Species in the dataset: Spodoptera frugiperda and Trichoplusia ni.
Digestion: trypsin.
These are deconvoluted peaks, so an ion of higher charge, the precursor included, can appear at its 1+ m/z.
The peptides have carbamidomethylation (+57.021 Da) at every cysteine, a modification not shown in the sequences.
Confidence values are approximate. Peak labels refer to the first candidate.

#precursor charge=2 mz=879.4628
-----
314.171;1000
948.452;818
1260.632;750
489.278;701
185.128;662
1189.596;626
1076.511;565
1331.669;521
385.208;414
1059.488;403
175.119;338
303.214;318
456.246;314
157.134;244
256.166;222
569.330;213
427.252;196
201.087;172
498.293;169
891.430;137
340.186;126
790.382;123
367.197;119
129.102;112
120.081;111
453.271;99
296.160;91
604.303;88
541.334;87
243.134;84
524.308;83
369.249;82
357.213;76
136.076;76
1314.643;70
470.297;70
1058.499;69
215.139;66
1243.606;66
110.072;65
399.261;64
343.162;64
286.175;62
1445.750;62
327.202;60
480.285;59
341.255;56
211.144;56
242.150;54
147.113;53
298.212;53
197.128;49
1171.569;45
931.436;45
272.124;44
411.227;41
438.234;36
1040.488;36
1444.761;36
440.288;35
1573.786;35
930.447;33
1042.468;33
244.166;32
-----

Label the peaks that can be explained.
175.119 [y1] | 303.214 [y2] | 489.278 [y4] | 604.303 [y5] | 790.382 [y6] | 891.430 [y7] | 948.452 [y8] | 1076.511 [y9] | 1189.596 [y10] | 1260.632 [y11] | 1331.669 [y12] | 1444.761 [y13] | 1573.786 [y14] | 185.128 [b2] | 314.171 [b3] | 427.252 [b4] | 498.293 [b5] | 569.330 [b6] | 930.447 [y8-H2O] | 1058.499 [y9-H2O] | 1059.488 [y9-NH3] | 1243.606 [y11-NH3] | 1314.643 [y12-NH3] | 296.160 [b3-H2O] | 480.285 [b5-H2O] | 157.134 [a2] | 286.175 [a3] | 399.261 [a4] | 470.297 [a5] | 541.334 [a6] | 201.087 [internal-AE] | 215.139 [internal-EL-CO] | 242.150 [internal-LQ] | 243.134 [internal-EL] | 256.166 [internal-LAA] | 369.249 [internal-LAAL] | 385.208 [internal-AELA]

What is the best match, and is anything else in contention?
IAELAALQGTWDGEKR (0.99)

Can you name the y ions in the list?
y1, y2, y4, y5, y6, y7, y8, y9, y10, y11, y12, y13 and y14.

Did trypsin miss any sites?
The peptide has 1, after K15.

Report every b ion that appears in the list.
b2, b3, b4, b5 and b6.